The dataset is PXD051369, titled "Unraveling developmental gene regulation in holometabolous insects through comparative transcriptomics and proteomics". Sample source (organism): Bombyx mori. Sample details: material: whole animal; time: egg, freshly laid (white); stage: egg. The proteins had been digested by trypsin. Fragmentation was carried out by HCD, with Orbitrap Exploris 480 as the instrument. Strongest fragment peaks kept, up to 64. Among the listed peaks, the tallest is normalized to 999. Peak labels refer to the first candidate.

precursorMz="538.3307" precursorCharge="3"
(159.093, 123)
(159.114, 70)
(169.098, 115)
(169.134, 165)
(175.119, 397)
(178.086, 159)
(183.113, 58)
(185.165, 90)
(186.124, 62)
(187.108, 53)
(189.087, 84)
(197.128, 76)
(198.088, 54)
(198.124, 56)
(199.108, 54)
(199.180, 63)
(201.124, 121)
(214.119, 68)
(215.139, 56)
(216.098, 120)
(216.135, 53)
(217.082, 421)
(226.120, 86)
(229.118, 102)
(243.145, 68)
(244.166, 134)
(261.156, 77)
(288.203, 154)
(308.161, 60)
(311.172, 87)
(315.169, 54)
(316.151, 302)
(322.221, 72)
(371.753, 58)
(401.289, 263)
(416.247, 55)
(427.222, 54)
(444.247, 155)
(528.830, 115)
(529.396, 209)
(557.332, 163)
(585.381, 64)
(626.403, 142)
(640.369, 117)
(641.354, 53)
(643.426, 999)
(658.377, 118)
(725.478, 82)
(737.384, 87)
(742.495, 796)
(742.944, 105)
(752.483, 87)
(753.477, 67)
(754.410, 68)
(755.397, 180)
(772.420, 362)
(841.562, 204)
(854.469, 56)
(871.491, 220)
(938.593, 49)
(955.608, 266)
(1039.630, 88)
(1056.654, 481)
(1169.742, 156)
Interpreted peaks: 175.119 y1 +R | 288.203 y2 +I | 401.289 y3 +L | 643.426 y5 +NK | 742.495 y6 +V | 371.753 y6^2+ | 841.562 y7 +V | 955.608 y8 +N | 1056.654 y9 +T | 528.830 y9^2+ | 1169.742 y10 +I | 742.944 y13^2+ +SEV | 216.135 b2 +KS | 444.247 b4 +EV | 557.332 b5 +I | 658.377 b6 +T | 772.420 b7 +N | 871.491 b8 +V | 626.403 y5-NH3 | 1039.630 y9-NH3 | 198.124 b2-H2O | 199.108 b2-NH3 | 427.222 b4-NH3 | 640.369 b6-H2O | 641.354 b6-NH3 | 754.410 b7-H2O | 755.397 b7-NH3 | 854.469 b8-NH3 | 186.124 internal NV-CO | 189.087 internal SE-CO | 197.128 internal IT-H2O | 198.088 internal TN-H2O | 201.124 internal EV-CO | 214.119 internal NV | 215.139 internal IT | 216.098 internal TN | 217.082 internal SE | 229.118 internal EV | 243.145 internal NK | 315.169 internal TNV | 316.151 internal SEV
Sequence: KSEVITNVVNKLIR (99%)
Calculated monoisotopic mass: 1611.9672 Da
Precursor mass error: +1.9 ppm
Explained intensity: 78%
Backbone bonds with an ion: 11 of 13
Observed mass: 1611.970 Da
Order taken from the database: E3-V4, N10-K11